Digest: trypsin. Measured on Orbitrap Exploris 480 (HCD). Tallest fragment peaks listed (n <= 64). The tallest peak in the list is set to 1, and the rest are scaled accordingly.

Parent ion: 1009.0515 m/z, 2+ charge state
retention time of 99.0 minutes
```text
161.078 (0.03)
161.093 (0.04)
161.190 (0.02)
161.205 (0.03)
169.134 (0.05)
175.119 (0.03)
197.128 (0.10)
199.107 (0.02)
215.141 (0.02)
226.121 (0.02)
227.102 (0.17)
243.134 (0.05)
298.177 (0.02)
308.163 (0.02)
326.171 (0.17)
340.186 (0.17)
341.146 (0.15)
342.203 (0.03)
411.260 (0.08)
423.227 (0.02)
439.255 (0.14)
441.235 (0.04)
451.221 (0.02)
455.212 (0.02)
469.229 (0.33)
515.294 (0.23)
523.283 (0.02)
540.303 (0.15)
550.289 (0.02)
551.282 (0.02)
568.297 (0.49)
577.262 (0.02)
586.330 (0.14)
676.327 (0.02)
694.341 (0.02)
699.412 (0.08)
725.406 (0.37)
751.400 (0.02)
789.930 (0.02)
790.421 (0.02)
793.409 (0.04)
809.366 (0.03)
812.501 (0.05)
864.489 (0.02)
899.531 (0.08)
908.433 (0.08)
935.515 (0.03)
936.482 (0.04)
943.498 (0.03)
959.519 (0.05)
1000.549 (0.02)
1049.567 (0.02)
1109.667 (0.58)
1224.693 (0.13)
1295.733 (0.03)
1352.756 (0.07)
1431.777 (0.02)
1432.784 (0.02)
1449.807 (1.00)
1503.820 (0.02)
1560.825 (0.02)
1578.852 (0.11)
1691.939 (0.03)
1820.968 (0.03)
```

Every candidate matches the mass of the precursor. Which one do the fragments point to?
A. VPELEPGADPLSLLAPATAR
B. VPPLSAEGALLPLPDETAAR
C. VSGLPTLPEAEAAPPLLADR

The peptide is VPELEPGADPLSLLAPATAR (A). For the b and y ions, the match counts are 24 for A, 6 for B and 2 for C.

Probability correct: 99%
Interpreted peaks: 169.134 a2; 175.119 y1; 197.128 b2; 199.107 internal-PE-CO; 215.141 internal-EL-CO; 226.121 internal-PGA; 227.102 internal-PE; 243.134 internal-EL; 298.177 a3; 308.163 b3-H2O; 326.171 b3; 340.186 internal-PEL; 341.146 internal-PGAD; 411.260 a4; 439.255 b4; 469.229 internal-PELE; 515.294 y5; 540.303 a5; 550.289 b5-H2O; 551.282 internal-PGADPL; 568.297 b5; 586.330 y6; 699.412 y7; 725.406 y15(2+); 789.930 y16(2+); 793.409 b8; 812.501 y8; 899.531 y9; 908.433 b9; 959.519 y19(2+); 1109.667 y11; 1224.693 y12; 1295.733 y13; 1352.756 y14; 1431.777 b14; 1432.784 y15-NH3; 1449.807 y15; 1560.825 y16-H2O; 1578.852 y16; 1691.939 y17; 1820.968 y18